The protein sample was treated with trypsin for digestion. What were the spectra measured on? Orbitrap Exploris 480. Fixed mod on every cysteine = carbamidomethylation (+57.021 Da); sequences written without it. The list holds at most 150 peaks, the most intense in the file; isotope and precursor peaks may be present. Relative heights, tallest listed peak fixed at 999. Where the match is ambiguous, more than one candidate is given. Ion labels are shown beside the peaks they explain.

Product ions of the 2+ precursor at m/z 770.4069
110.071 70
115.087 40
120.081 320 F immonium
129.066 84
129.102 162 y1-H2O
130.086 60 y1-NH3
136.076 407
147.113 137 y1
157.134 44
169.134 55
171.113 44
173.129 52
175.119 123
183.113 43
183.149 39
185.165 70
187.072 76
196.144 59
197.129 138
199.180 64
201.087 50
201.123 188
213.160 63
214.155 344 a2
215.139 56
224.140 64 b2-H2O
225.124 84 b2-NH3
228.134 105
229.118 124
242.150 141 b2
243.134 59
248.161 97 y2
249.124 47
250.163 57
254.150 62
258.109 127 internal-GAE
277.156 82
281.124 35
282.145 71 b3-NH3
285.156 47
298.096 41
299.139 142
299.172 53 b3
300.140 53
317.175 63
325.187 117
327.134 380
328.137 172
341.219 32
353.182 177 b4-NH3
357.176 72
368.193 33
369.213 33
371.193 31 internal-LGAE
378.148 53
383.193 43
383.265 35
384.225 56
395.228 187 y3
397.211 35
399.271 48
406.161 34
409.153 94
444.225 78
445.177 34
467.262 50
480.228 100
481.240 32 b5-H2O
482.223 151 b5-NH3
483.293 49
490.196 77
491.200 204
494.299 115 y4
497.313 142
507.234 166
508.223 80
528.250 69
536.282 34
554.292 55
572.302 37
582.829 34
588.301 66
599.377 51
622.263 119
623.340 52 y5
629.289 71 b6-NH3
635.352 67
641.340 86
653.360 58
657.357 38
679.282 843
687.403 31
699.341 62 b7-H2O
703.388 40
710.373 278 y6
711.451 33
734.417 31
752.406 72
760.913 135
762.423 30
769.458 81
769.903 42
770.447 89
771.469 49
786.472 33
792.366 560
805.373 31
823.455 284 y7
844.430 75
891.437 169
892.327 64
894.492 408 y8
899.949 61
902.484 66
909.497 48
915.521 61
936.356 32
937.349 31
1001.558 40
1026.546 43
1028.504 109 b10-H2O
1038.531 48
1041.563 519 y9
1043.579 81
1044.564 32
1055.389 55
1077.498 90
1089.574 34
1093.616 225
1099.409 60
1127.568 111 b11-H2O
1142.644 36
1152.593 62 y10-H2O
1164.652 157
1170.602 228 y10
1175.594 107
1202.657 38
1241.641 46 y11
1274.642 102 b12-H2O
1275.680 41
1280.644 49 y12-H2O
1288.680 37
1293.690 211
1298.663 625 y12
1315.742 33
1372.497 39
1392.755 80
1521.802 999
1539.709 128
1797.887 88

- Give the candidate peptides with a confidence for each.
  {"QLGAEFALSEVFTK": "confident, 99%"}

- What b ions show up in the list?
  b2 and b3.

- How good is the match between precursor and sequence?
  The calculated m/z is 770.4063, so the error is +0.8 ppm.

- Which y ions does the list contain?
  y1, y2, y3, y4, y5, y6, y7, y8, y9, y10, y11 and y12.